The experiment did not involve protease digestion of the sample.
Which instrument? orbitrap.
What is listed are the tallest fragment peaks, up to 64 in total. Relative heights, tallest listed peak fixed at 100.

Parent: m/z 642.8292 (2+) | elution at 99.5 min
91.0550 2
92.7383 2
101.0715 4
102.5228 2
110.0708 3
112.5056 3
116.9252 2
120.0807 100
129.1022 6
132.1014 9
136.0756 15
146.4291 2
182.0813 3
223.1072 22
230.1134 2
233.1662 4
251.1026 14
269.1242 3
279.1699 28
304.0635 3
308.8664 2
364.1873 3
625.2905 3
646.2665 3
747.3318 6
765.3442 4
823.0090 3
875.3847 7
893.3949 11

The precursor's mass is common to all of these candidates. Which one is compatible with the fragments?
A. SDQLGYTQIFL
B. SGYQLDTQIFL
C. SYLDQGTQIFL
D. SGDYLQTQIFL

C fits best. Matched ions (b and y): 4 for A, 4 for B, 6 for C and 4 for D.

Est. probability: 99%
Annotation: 101.07 Imm-Q, 120.08 Imm-F, 132.10 y1, 136.08 Imm-Y, 223.11 a2, 230.11 internal TQ, 251.10 b2, 279.17 y2, 364.19 b3, 747.33 b7-18, 765.34 b7, 875.38 b8-18, 893.39 b8